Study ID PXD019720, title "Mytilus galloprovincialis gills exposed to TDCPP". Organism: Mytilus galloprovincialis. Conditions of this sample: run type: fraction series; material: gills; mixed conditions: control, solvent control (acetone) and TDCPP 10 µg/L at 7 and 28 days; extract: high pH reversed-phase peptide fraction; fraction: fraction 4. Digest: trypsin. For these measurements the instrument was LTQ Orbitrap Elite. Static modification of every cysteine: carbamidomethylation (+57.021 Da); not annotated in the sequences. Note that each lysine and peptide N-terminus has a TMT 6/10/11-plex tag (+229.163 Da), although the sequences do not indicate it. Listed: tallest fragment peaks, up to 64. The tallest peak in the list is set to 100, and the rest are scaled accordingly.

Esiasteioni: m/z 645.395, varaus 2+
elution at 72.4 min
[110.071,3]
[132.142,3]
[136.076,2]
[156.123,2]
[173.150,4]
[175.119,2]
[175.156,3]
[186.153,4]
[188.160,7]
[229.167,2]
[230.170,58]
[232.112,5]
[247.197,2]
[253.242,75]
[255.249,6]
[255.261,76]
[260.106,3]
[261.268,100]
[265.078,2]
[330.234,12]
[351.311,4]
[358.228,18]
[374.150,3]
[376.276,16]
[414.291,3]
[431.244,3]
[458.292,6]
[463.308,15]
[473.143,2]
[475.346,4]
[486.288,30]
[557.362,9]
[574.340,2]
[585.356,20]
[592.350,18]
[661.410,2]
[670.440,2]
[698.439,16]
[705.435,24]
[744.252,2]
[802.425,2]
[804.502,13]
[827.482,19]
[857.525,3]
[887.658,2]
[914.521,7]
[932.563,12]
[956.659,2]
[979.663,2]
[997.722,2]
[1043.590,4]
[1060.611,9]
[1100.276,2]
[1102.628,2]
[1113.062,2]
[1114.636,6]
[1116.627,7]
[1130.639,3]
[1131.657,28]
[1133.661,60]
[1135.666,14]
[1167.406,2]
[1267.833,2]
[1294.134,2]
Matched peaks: 230.170 whole tag; 486.288 b2; 705.435 y4; 585.356 b3; 827.482 b5; 592.350 y3; 358.228 b1; 698.439 b4; 376.276 y1; 463.308 y2; 804.502 y5; 330.234 a1; 932.563 y6; 557.362 a3; 914.521 b6; 458.292 a2; 574.340 y3-H2O
Peptide call: QQVLESK
Conf.: almost certain
Formula: C51[13C]8H102N12[15N]2O17 | Bonds covered: 6 of 6 | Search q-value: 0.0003 | Protein: Cilia- and flagella-associated protein 58 central coiled coil domain-containing protein (MGAL_10B051439, A0A8B6DNA9) | Position in protein: 567-573 | Organism: Mytilus galloprovincialis | Observed mass: 1288.775 Da | Stretches of unproven order: none